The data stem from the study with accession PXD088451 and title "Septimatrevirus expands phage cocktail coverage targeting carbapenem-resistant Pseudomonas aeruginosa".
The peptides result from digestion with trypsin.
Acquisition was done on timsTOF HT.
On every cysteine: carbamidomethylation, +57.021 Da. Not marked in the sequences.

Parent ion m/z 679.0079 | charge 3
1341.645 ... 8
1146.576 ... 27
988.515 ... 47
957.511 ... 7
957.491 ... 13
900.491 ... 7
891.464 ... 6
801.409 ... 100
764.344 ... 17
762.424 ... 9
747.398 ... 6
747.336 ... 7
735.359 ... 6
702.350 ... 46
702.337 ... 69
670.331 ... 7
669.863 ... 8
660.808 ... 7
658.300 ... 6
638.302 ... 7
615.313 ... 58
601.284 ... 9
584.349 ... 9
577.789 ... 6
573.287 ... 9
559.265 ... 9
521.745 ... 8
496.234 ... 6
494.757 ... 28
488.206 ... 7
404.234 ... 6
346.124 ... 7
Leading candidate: AATDEIYINSGVVSPDEVR (very likely)
Elemental formula: C87H139N23O33 | Error: +5.6 ppm | Bonds covered: 8 of 18 | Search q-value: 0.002 | From protein: Uncharacterized protein (A0A6M4B9T0) | Residues: 455-473 | Precursor neutral mass: 2034.002 Da
Matched peaks: y5 615.313, y6 702.337, y7 801.409, y8 900.491, y9 957.491, b5 488.206, b6 601.284, b7 764.344, a6 573.287, int TDE 346.124
Likely also present: IVSAPELSGVQMK (2+), giving y7 762.424, y8 891.464, y9 988.515, y11 1146.576